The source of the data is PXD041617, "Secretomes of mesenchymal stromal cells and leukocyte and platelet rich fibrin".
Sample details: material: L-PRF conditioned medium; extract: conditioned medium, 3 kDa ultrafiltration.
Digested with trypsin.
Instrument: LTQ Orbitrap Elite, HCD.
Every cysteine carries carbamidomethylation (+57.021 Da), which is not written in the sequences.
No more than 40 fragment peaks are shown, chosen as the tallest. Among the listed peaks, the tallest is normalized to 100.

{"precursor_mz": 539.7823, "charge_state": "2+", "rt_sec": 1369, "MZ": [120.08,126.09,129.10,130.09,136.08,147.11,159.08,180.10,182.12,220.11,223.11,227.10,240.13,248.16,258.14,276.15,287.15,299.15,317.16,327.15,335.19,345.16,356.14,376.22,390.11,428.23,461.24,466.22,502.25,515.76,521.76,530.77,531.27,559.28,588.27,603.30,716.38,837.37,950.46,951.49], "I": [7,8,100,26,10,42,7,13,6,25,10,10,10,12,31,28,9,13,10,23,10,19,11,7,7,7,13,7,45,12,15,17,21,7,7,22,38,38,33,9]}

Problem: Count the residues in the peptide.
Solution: 9 residues long.

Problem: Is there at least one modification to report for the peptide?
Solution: No reportable modification.

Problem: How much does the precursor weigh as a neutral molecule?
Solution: 1077.550 Da [(m/z − 1.00728) × 2].

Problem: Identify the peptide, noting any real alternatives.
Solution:
  KLCDNLSTK: 0.99

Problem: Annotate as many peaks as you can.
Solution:
129.10 → y1-H2O
130.09 → y1-NH3
147.11 → y1
248.16 → y2
335.19 → y3
390.11 → internal CDN
531.27 → precursor-NH3++
837.37 → y7
950.46 → y8

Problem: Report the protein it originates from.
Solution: Vitamin D-binding protein (GC, P02774), residues 284 to 292 (other genes whose proteins hold it: 1).

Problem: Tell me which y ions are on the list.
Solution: y1, y2, y3, y7 and y8.